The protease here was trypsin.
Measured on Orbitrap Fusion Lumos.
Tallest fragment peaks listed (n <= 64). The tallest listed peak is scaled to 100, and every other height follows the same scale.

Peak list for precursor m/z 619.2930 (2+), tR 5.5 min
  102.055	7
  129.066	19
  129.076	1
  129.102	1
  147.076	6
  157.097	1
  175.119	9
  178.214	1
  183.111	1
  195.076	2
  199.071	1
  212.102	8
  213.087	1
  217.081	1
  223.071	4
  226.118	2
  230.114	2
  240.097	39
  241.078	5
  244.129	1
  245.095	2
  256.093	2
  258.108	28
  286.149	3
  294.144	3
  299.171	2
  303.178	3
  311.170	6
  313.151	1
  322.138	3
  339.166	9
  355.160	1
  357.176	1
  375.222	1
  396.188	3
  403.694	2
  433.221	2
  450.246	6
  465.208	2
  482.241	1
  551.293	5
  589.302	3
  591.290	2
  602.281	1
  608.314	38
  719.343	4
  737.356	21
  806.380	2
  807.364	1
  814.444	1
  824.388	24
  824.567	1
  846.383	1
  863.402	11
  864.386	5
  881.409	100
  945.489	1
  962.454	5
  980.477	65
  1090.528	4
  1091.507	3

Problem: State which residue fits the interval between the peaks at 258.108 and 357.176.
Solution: It works out to 99.068, which fits valine (V) (residue mass 99.068).

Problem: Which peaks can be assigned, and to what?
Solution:
175.119,y1+
303.178,y2+
450.246,y3+
551.293,y4+
608.314,y5+
737.356,y6+
824.388,y7+
881.409,y8+
980.477,y9+
258.108,b2+
357.176,b3+
286.149,y2-NH3+
433.221,y3-NH3+
591.290,y5-NH3+
719.343,y6-H2O+
806.380,y7-H2O+
807.364,y7-NH3+
403.694,y7-H2O++
863.402,y8-H2O+
864.386,y8-NH3+
1090.528,y10-H2O+
1091.507,y10-NH3+
240.097,b2-H2O+
241.078,b2-NH3+
339.166,b3-H2O+
396.188,b4-H2O+
102.055,a1+
230.114,a2+
129.102,int VG-CO
157.097,int VG
199.071,int SE-H2O
217.081,int SE
226.118,int VGS-H2O
244.129,int VGS

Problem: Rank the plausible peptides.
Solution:
* EQVGSEGTFQR: 99%

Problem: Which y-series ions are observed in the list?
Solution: y1, y2, y3, y4, y5, y6, y7, y8 and y9.

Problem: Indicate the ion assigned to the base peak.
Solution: m/z 881.409 is y8+: the last 8 residues (GSEGTFQR), charge 1+.